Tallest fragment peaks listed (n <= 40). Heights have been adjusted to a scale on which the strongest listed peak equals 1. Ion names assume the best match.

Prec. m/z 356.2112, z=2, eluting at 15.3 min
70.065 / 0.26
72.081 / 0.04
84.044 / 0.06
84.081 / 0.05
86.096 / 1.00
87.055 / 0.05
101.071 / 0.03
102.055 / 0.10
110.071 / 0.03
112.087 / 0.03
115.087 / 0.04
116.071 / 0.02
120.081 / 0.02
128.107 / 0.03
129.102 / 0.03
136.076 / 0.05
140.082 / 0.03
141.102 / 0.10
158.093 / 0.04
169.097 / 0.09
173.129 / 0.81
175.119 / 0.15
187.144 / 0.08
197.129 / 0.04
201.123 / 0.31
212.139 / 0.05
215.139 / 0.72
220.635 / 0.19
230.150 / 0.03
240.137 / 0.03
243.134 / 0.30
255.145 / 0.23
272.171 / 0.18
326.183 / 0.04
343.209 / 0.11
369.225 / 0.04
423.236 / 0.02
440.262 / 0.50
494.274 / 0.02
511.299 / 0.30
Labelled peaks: 70.065 imm. P; 86.096 imm. L/I; 112.087 imm. R-NH3; 141.102 internal AP-CO; 158.093 y1-NH3; 169.097 internal AP; 173.129 a2; 175.119 y1; 201.123 b2; 220.635 y4^2; 255.145 y2-NH3; 272.171 y2; 326.183 y3-NH3; 343.209 y3; 423.236 y4-NH3; 440.262 y4; 494.274 y5-NH3; 511.299 y5
Match: SLAPAPR, 99%
Calculated monoisotopic mass: 710.4075 Da | Share of listed intensity explained: 70% | Bond coverage: 5 of 6 | Observed mass: 710.408 Da

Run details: Source species: Toxoplasma gondii ME49. Sample conditions: strain: ME49; extract: in-gel tryptic digest. The proteins were cleaved with trypsin. Acquisition was done on Orbitrap Eclipse.